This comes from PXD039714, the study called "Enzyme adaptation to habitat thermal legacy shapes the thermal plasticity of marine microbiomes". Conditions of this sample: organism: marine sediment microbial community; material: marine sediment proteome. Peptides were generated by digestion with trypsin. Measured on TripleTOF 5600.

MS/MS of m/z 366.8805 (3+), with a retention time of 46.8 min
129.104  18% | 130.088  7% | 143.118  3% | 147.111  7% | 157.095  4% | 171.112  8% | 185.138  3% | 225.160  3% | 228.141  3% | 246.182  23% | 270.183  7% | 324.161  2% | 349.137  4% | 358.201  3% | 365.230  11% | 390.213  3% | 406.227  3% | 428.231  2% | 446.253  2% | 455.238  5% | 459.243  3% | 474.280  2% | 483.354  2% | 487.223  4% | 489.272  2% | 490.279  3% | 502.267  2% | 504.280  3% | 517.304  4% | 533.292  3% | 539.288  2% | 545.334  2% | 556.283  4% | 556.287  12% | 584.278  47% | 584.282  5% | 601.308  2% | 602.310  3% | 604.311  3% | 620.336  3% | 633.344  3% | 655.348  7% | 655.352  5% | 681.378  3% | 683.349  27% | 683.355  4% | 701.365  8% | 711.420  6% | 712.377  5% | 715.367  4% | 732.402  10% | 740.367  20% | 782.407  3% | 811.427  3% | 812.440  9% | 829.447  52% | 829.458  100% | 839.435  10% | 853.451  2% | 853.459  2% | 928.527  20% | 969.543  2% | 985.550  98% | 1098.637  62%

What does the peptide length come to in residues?
A total of 10 residues.

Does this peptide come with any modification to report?
Modifications to report: none.

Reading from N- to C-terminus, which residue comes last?
K, lysine.

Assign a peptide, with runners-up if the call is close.
LGVPSRNEVK
Posterior probability: 99%

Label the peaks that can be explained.
y1+ (147.111); y2+ (246.182); y4+ (489.272); y6+ (732.402); y7+ (829.447); y8+ (928.527); y9+ (985.550); b2+ (171.112); b3+ (270.183); b8+ (853.451); y1-H2O+ (129.104); y1-NH3+ (130.088); y3-NH3+ (358.201); y6-NH3+ (715.367); y7-H2O+ (811.427); y7-NH3+ (812.440); y7-H2O++ (406.227); a2+ (143.118); prec+ (1098.637); internal PSRN (455.238); internal PSRNE (584.282); internal PSRNEV (683.349)

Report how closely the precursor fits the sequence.
The computed m/z is 366.8804; the error is therefore +0.3 ppm.

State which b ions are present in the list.
b2, b3 and b8.

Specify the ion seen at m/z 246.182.
m/z 246.182 = y2+; the last 2 residues (VK), charge 1+.

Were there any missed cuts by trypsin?
missed=1; after R6.